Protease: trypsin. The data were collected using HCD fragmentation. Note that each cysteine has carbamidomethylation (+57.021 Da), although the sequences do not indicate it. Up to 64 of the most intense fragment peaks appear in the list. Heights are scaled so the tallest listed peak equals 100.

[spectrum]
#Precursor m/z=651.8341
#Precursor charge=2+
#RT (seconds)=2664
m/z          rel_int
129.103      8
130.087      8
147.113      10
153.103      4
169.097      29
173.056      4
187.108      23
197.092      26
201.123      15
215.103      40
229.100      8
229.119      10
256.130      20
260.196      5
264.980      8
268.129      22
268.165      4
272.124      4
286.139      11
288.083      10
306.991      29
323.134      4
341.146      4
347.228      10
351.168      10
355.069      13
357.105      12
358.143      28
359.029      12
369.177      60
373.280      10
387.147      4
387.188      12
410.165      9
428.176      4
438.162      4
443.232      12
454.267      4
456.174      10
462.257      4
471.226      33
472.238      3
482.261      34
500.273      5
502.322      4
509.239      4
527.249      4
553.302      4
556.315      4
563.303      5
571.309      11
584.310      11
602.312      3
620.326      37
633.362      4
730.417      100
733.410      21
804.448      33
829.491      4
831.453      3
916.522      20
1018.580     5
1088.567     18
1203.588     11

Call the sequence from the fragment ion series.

For the precursor at m/z 651.8341 in charge state 2+, the neutral mass is 1301.654 Da.

y series read C-terminus first; origin at water plus a proton (19.018):
y1 147.113: +128.095 = K
y2 260.196: +113.083 = L/I
y3 373.280: +113.084 = L/I
y4 502.322: +129.042 = E
y5 633.362: +131.040 = M
y6 730.417: +97.055 = P
y7 829.491: +99.074 = V
y8 916.522: +87.031 = S
y10 1088.567: +172.045 = possibly D + G (order not shown)
y11 1203.588: +115.021 = D
MH+ - last y ion: 99.07 = V

b series from the N-terminal end, starting value H+ (1.007):
b2 215.103: +214.096 = possibly D + V (order not shown)
b3 272.124: +57.021 = G
b4 387.147: +115.023 = D

The peptide that matches is VDGDSVPMEILK, with a calculated mass of 1301.654 Da. The ladders do not distinguish L from I.

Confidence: secure
Assigned peaks: y1-H2O 129.103; y1-NH3 130.087; y1 147.113; a2 187.108; b2-H2O 197.092; b2 215.103; y2 260.196; b3 272.124; int. DGD 288.083; int. PME 358.143; y3 373.280; b4 387.147; b5-H2O 456.174; int. PMEI 471.226; y4 502.322; int. PMEIL 584.310; y5 633.362; y6 730.417; y7 829.491; y8 916.522; y10 1088.567; y11 1203.588